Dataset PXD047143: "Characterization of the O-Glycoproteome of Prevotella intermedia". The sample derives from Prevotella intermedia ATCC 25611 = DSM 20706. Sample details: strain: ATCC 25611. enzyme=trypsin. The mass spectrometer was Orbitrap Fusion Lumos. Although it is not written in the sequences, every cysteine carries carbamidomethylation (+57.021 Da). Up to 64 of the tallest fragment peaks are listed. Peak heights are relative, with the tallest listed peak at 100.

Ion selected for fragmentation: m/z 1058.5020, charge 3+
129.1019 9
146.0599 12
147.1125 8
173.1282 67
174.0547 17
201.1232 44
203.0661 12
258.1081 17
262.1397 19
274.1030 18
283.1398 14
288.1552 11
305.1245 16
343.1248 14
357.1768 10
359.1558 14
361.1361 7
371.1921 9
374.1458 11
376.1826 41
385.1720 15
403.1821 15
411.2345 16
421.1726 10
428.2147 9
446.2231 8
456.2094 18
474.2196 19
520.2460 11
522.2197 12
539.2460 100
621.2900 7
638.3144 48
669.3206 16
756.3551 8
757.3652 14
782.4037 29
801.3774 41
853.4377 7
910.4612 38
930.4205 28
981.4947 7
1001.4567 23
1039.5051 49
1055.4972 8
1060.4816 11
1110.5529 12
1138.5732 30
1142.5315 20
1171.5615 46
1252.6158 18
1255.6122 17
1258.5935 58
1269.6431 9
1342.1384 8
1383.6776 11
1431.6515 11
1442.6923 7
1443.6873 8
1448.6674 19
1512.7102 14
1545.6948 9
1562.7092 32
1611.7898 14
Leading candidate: SLSDAPGGAKEELQEVNW(+3.99)SLGAEYVYNDK
How sure: strong
Precursor mass error: +0.2 ppm | Cleavages seen: 21 of 28 | Order not fixed by the main ion series: S1-L2, P6-A9, K10-E12, L20-G21
Peaks accounted for: y1-H2O 129.1019, y1 147.1125, a2 173.1282, b2 201.1232, SD internal 203.0661, QE internal 258.1081, y2 262.1397, SDA internal 274.1030, APGG internal 283.1398, b3 288.1552, NW(+3.99) internal 305.1245, QEV internal 357.1768, y3-NH3 359.1558, ELQ internal 371.1921, y3 376.1826, b4-H2O 385.1720, b4 403.1821, PGGAK internal 411.2345, GAEY internal 421.1726, a5 446.2231, b5-H2O 456.2094, b5 474.2196, y4-NH3 522.2197, y4 539.2460, y5-NH3 621.2900, y5 638.3144, b9 756.3551, y6 801.3774, y7 930.4205, y8 1001.4567, b12 1142.5315, y10 1171.5615, b13 1255.6122, y11 1258.5935, y24-NH3++ 1342.1384, b14 1383.6776, y12-NH3 1431.6515, y12 1448.6674, b15 1512.7102, y13-NH3 1545.6948, y13 1562.7092, b16 1611.7898